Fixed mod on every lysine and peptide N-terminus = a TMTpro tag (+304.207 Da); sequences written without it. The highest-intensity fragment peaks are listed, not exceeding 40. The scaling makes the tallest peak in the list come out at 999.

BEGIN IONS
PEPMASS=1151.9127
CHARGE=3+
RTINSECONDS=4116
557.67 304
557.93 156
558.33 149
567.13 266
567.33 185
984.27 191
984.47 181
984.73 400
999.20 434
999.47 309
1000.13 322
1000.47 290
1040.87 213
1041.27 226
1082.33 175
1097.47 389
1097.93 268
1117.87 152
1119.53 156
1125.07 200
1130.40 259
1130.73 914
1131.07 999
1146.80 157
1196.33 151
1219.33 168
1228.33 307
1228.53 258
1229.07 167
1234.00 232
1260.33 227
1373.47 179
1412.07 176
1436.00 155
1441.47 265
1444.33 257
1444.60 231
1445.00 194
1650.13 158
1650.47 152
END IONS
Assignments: y10 = 1260.33 | y11 +L = 1373.47 | y21 2+ = 1444.33 | b2 +FN(+0.98) = 567.13 | b4 2+ +KD = 557.67 | b11 2+ = 984.73 | b12 2+ +I = 1041.27 | b13 2+ +L = 1097.47 | y8 or y16 2+ = 999.20 | b15 2+ or y20 2+ = 1228.33
Best match: FN(+0.98)KDQQSAFYEILNM(+15.99)PNLNEEQR [70%]; FNKDQQ(+0.98)SAFYEILNM(+15.99)PNLNEEQR [5%]; FNKDQ(+0.98)QSAFYEILNM(+15.99)PNLNEEQR [5%]
The site of the modification is ambiguous.
Organism: Staphylococcus aureus

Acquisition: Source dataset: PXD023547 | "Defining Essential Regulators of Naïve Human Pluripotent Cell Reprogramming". Derived from Homo sapiens. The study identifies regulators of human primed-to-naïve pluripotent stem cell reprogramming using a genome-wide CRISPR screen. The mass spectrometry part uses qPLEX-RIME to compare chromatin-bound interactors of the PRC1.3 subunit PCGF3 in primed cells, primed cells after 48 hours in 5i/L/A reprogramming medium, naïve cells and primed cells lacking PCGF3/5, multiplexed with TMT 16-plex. Sample conditions: material: pluripotent stem cell chromatin; extract: anti-PCGF3+5 chromatin immunoprecipitation (RIME). Proteins were digested with trypsin. Spectra were acquired by CID fragmentation; the instrument was Orbitrap Fusion Lumos. The fragment scans are low resolution (about ±0.5 m/z).